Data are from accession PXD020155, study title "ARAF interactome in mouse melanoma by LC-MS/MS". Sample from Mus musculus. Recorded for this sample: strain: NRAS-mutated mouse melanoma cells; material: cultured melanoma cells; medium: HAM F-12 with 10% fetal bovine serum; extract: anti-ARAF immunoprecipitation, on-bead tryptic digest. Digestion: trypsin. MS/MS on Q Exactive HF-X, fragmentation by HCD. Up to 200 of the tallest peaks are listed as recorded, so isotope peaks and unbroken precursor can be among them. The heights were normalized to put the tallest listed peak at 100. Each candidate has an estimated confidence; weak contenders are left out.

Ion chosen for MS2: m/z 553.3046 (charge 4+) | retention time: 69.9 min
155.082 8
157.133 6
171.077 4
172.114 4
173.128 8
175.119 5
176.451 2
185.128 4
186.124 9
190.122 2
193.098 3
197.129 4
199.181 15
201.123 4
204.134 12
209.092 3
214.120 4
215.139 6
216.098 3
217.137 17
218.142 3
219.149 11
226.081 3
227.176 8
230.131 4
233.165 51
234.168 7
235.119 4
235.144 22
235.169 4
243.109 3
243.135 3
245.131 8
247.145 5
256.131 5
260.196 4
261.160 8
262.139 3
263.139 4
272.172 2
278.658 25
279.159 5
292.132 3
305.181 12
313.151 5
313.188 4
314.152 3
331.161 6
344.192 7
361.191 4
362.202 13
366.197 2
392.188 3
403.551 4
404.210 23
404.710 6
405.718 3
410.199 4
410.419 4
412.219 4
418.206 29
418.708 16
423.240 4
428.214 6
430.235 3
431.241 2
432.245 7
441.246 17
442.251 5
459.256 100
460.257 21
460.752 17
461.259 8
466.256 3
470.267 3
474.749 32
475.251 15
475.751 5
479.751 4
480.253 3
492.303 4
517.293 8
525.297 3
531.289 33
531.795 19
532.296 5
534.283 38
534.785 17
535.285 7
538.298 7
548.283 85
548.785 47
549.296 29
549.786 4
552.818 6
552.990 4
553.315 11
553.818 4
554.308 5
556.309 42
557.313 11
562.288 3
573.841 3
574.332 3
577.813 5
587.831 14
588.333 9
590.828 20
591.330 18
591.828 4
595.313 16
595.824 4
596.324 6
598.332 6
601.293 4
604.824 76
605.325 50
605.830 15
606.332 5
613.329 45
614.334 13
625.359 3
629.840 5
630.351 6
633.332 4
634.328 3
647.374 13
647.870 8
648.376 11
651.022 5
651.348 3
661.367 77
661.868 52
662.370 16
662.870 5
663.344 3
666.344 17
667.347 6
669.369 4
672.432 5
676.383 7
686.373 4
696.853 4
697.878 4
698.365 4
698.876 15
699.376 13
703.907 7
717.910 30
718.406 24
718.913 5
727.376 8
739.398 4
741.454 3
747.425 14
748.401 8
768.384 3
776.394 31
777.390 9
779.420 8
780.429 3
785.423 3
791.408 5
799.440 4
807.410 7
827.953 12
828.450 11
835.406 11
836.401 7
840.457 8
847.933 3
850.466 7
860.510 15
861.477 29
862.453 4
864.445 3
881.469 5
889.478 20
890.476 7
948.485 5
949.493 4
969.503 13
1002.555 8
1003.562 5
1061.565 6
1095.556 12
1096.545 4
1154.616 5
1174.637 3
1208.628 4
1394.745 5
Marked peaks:
- y2, 204.134
- y3, 305.181
- y4, 362.202
- y5, 459.256
- y5²⁺, 230.131
- y6, 556.309
- y6²⁺, 278.658
- y7, 613.329
- y8, 776.394
- y9, 889.478
- y10, 1002.555
- b2, 261.160
- b8²⁺, 479.751
- b9, 1095.556
- b9²⁺, 548.283
- b10, 1208.628
- b10²⁺, 604.824
- b10³⁺, 403.551
- b11²⁺, 661.367
- b11³⁺, 441.246
- b12²⁺, 717.910
- b13²⁺, 799.440
- b14²⁺, 827.953
- y2-H2O, 186.124
- y4-H2O, 344.192
- y6-H2O, 538.298
- y7-H2O, 595.313
- b10-H2O²⁺, 595.824
- a2, 233.165
- internal-GP, 155.082
- internal-IS-CO, 173.128
- internal-LL-CO, 199.181
- internal-IS, 201.123
- internal-GTG, 216.098
- internal-LL, 227.176
- internal-PH, 235.119
- internal-PGT, 256.131
- internal-PGTG, 313.151
- a2 isotope, 234.168
- y6²⁺ isotope, 279.159
- y5 isotope, 460.257
- y5 2nd isotope, 461.259
- b8²⁺ isotope, 480.253
- b9²⁺ isotope, 548.785
- y6 isotope, 557.313
- b10²⁺ isotope, 605.325
- b10²⁺ 2nd isotope, 605.830
- b10²⁺ 3rd isotope, 606.332
- y7 isotope, 614.334
- b11²⁺ isotope, 661.868
- b11²⁺ 2nd isotope, 662.370
- b11²⁺ 3rd isotope, 662.870
- b12²⁺ isotope, 718.406
- b12²⁺ 2nd isotope, 718.913
- b14²⁺ isotope, 828.450
- y9 isotope, 890.476
- y10 isotope, 1003.562
Best match: FISEDRLPHLLLYGPPGTGK, 0.99
PTMs: none | Formula: C103H160N26O28 | Precursor mass error: -0.1 ppm | Bond coverage: 12 of 19 | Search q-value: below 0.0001 | Protein: Replication factor C subunit 5 (Rfc5, Q9D0F6) | Residues: 46-65 | Order not fixed by the main ion series: F1-I2, S3-P8, G19-K20